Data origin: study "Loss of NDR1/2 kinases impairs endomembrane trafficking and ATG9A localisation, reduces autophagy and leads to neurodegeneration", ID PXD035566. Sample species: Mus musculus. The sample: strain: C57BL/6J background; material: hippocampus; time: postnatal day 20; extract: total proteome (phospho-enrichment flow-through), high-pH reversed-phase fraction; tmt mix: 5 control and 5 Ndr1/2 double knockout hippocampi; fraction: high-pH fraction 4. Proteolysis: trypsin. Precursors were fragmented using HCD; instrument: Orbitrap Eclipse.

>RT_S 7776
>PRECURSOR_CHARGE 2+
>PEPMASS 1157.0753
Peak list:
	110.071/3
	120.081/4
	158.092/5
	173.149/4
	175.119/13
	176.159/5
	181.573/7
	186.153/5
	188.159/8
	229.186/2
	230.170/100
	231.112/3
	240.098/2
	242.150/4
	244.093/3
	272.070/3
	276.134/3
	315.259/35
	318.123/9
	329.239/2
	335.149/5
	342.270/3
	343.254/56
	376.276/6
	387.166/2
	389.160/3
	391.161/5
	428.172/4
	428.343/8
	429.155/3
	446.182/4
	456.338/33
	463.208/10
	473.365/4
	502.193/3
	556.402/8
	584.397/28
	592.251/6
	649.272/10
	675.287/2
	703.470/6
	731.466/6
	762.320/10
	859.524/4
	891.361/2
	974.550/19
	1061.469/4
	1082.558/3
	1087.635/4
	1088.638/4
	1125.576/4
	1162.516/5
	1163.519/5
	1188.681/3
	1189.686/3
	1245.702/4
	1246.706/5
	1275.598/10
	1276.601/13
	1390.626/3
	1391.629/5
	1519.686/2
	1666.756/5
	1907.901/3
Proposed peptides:
#1 (+229.16)-LLQFQDLTGIESM(+15.99)EQC(+57.02)R | high
Elemental formula: C95[13C]4H162N25[15N]O33S2 | Calculated mass: 2312.1344 Da | Mass error: +0.7 ppm | Protein match: FAS-associated factor 2 (Faf2, Q3TDN2) | Residues whose order the peaks leave open: I10-M13
Fragment ions: F immonium at 120.081; y1-NH3 at 158.092; y1 at 175.119; cleaved tag at 230.170; LQ internal at 242.150; QD internal at 244.093; QF internal at 276.134; a1 at 315.259; y2-NH3 at 318.123; y2 at 335.149; b1 at 343.254; FQD internal at 391.161; a2 at 428.343; y3-NH3 at 446.182; b2 at 456.338; y3 at 463.208; a3 at 556.402; b3 at 584.397; y4 at 592.251; y5-CH4SO at 675.287; a4 at 703.470; b4 at 731.466; y6-CH4SO at 762.320; b5 at 859.524; y7-CH4SO at 891.361; b6 at 974.550; y9-CH4SO at 1061.469; b7 at 1087.635; b7 iso1 at 1088.638; y10-CH4SO at 1162.516; y10-CH4SO iso1 at 1163.519; b8 at 1188.681; b8 iso1 at 1189.686; b9 at 1245.702; b9 iso1 at 1246.706; y11-CH4SO at 1275.598; y11-CH4SO iso1 at 1276.601; y12-CH4SO at 1390.626; y12-CH4SO iso1 at 1391.629